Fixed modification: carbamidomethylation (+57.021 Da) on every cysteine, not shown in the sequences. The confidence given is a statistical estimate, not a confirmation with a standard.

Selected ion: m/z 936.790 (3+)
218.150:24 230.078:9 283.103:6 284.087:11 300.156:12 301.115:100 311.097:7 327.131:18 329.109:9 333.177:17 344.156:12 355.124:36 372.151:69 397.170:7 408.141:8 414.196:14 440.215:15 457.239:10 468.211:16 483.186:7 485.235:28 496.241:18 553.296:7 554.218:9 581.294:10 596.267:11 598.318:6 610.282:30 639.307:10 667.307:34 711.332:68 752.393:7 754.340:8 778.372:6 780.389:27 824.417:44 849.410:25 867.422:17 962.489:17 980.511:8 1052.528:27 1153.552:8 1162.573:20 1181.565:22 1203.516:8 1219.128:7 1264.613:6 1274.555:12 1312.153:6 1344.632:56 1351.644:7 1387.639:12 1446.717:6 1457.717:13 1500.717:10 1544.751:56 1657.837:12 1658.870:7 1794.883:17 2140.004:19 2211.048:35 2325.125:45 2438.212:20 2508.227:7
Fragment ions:
ion	m/z
y(2)	218.150
int(ND)	230.078
b(3)-H2O	283.103
b(3)-NH3	284.087
int(DAI)	300.156
b(3)	301.115
y(3)	333.177
a(4)	344.156
b(4)-NH3	355.124
b(4)	372.151
int(YED)	408.141
int(NDAI)	414.196
a(5)	457.239
b(5)-NH3	468.211
int(SEEH)	483.186
b(5)	485.235
y(4)	496.241
b(6)-NH3	581.294
b(6)	598.318
y(5)	610.282
y(6)	711.332
y(7)	824.417
b(9)-H2O	867.422
y(9)	1052.528
y(20)-H2O 2+	1153.552
y(20) 2+	1162.573
y(10)	1181.565
b(12)	1264.613
y(23) 2+	1312.153
y(11)	1344.632
b(13)	1351.644
b(14)-H2O	1446.717
y(12)	1457.717
y(13)	1544.751
y(14)	1657.837
y(15)	1794.883
y(18)	2140.004
y(19)	2211.048
y(22)	2508.227
Proposed peptide: ANDAILASEEHLSIYEDLLTNYDAK (0.98)
Molecular formula: C123H190N30O45 | Calculated monoisotopic mass: 2807.3501 Da | Intensity explained: 72% | Cleavages seen: 19 of 24 | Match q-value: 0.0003 | Precursor neutral mass: 2807.348 Da | Stretches of unproven order: A1-N2, S8-E10, D17-L18, A24-K25

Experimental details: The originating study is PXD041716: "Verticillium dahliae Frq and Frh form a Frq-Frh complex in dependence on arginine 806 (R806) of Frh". Species sampled: Verticillium dahliae JR2. Mycelia grown 2 days in simulated xylem medium in light; GFP-trap pull-down; chloroform-methanol extraction; trypsin digestion with RapiGest; StageTip cleanup; LC-MS/MS on Q Exactive HF (HCD); MaxQuant/Perseus label-free analysis. Digested with trypsin. Source instrument: Q Exactive HF. These are deconvoluted peaks, so an ion of higher charge, the precursor included, can appear at its 1+ m/z.